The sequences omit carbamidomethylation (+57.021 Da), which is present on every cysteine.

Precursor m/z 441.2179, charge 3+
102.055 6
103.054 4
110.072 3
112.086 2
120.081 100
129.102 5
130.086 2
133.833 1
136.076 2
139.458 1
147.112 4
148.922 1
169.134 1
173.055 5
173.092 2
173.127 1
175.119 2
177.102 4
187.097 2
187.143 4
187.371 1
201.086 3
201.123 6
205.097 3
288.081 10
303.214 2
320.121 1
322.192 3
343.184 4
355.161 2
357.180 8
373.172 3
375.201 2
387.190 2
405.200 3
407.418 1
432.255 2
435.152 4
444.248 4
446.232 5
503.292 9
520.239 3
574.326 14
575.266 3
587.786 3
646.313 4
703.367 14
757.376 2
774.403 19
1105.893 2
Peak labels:
- F immonium, 120.081
- y_7, 774.403
- y_6, 703.367
- y_5, 574.326
- internal GDD, 288.081
- y_4, 503.292
- E immonium, 102.055
- y_1-H2O, 129.102
- internal GD, 173.055
- y_1, 147.112
- y_6-H2O++, 343.184
- a_2, 177.102
- b_4, 435.152
- y_8++, 444.248
- y_11++, 587.786
- internal AE, 201.086
- b_2, 205.097
- y_2, 303.214
- internal AE-CO, 173.092
- y_1-NH3, 130.086
- y_3, 432.255
- R-NH3 immonium, 112.086
- y_7-NH3, 757.376
- b_3, 320.121
Ranked matches:
- FGDDIAEAAERK 0.99
Modifications: none | Error: +0.7 ppm | Matched intensity: 76% | Bonds covered: 11 of 11 | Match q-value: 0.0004 | Protein match: asparagine--tRNA ligase (DASC09_036600, A0AAV5QPV8) | Protein positions: 417-428 | Order not shown by the fragments: none

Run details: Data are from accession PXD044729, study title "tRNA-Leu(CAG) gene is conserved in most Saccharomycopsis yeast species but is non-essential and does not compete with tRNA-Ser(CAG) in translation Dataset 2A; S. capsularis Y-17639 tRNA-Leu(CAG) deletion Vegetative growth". Species of origin: Saccharomycopsis capsularis. Recorded for this sample: strain: NRRL Y-17639; genotype: tRNA-Leu(CAG) deletion; material: cells; medium: YPD agar; time: 3 days vegetative growth. The protease here was trypsin. Data acquired on Q Exactive. Where isotope peaks gave a fragment's charge, it was converted to its singly charged m/z.